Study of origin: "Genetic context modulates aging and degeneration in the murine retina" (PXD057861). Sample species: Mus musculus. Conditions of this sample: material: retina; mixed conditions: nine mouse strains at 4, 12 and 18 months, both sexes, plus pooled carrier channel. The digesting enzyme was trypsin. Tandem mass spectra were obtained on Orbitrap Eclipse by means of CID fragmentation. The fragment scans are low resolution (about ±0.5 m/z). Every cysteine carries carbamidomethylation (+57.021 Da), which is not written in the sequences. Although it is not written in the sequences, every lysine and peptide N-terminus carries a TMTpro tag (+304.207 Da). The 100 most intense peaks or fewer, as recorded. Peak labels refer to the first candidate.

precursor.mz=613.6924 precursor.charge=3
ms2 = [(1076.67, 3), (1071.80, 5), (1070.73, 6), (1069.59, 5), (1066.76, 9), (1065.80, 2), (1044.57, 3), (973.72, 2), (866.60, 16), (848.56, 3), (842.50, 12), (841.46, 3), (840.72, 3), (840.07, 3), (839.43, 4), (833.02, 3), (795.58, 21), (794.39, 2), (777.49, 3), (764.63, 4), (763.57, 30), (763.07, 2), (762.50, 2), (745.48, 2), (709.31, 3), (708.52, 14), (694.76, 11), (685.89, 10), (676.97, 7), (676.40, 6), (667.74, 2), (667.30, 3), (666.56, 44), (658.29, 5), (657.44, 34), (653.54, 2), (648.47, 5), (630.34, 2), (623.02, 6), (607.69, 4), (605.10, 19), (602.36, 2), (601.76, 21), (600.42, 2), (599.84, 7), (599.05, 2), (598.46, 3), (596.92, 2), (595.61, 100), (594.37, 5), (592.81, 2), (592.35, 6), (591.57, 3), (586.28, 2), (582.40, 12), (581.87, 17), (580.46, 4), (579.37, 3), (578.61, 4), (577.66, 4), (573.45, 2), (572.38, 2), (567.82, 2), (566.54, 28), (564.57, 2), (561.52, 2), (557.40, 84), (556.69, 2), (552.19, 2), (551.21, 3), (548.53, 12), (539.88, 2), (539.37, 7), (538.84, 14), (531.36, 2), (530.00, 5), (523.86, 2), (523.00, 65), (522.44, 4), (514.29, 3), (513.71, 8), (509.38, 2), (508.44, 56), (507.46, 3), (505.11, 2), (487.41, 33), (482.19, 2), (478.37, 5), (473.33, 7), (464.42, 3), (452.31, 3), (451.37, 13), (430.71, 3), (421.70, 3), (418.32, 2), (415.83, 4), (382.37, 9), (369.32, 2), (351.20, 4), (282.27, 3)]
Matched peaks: 595.61 y3 | 557.40 b8-H2O++ | 523.00 b7++ | 508.44 y2 | 666.56 b10++ | 657.44 b10-H2O++ | 487.41 b6++ | 763.57 b4 | 566.54 b8++ | 795.58 y5 | 866.60 y6 | 708.52 y4 | 538.84 y8++ | 451.37 y1 | 842.50 b5-H2O | 582.40 y9++ | 694.76 y11++ or b11++ | 382.37 b4++ | 539.37 b2 | 676.40 b3 | 623.02 b9++ | 648.47 a3 | 764.63 b4 13C | 1076.67 y8 | 1044.57 b7 | 745.48 b4-H2O | 509.38 y2 13C
Putative IDs:
  FSHSPLASLSGK, 99%
Mods: only the fixed ones | Theoretical neutral mass: 1838.0547 Da | Share of listed intensity explained: 68% | Bond coverage: 9 of 11 | Source protein: Potassium voltage-gated channel subfamily B member 1 (Kcnb1, Q03717) | Location: 604-615 | Protein's organism: Mus musculus